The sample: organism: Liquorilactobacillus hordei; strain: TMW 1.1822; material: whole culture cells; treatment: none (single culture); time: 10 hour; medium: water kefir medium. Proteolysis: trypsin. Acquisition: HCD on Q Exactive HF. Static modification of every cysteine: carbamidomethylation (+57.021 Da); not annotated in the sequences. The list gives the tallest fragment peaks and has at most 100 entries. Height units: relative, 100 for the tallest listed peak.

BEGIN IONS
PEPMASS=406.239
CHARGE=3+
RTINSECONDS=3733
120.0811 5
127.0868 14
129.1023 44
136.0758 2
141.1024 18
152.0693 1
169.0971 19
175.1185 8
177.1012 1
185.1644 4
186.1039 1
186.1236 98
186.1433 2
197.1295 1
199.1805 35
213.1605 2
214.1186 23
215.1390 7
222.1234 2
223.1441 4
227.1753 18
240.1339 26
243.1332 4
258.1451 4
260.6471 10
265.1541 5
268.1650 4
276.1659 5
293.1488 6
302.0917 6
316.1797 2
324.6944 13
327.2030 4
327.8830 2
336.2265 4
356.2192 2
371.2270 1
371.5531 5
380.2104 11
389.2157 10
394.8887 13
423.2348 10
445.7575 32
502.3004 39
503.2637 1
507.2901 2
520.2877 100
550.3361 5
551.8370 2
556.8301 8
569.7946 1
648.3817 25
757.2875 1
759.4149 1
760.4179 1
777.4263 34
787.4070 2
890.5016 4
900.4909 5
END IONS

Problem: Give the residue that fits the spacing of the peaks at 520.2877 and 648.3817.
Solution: Difference 128.0940, in line with lysine (K) (residue mass 128.0950).

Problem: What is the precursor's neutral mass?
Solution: The expression (m/z − 1.00728) × 3 evaluates to 1215.695 Da.

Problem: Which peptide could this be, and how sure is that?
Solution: NVLLEKPFTR [0.99]

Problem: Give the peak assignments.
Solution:
120.0811: F immonium
175.1185: y1
185.1644: VL-CO internal
186.1236: a2
199.1805: LL-CO internal
213.1605: VL internal
214.1186: b2
215.1390: LE-CO internal
227.1753: LL internal
240.1339: EK-H2O internal
243.1332: LE internal
258.1451: EK internal
260.6471: y4 2+
276.1659: y2
316.1797: y5-NH3 2+
324.6944: y5 2+
327.2030: b3
356.2192: LLE internal
371.2270: LEK internal
380.2104: y6-H2O 2+
389.2157: y6 2+
423.2348: y3
445.7575: y7 2+
502.3004: y8 2+
503.2637: y4-NH3
520.2877: y4
551.8370: y9 2+
648.3817: y5
759.4149: y6-H2O
777.4263: y6
890.5016: y7

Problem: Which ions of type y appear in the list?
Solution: y1, y2, y3, y4, y5, y6, y7, y8 and y9.

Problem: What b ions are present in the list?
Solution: b2 and b3.

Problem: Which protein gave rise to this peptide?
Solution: Oxidoreductase (BSQ49_08400, A0A3Q8CMA5, Liquorilactobacillus hordei), residues 92 to 101.

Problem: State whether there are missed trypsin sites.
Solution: The peptide contains none.